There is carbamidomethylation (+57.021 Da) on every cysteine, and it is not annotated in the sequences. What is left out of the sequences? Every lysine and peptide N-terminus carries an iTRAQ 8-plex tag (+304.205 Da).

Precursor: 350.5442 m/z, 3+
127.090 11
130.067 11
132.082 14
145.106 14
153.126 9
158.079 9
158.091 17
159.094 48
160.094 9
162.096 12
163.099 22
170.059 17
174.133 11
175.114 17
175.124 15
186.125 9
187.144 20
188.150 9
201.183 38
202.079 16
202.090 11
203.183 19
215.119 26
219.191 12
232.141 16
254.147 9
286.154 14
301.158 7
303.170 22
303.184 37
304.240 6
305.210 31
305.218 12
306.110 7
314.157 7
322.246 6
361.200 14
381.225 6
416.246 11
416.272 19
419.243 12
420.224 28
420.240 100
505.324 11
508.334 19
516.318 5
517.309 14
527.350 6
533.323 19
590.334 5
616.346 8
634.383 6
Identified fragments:
232.141,y2
517.309,y5
420.240,b1
533.323,b2
634.383,b3
158.091,y1-NH3
286.154,y3-NH3
505.324,a2
Top candidate: DLTLAGR
Estimated confidence: 90%
Elemental formula: C38[13C]7H80N13[15N]O14 | Precursor error: -7.2 ppm | Matched intensity: 23% | Backbone bonds with an ion: 4 of 6 | Protein: Aspartyl aminopeptidase (DNPEP, A0ABI7XXC0) | Location: 151-157 | Species: Felis catus | Observed mass: 1048.611 Da | Order taken from the database: L4-A5, G6-R7

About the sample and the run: The sample comes from Felis catus. The proteins were cleaved with trypsin. Data acquired on TripleTOF 5600.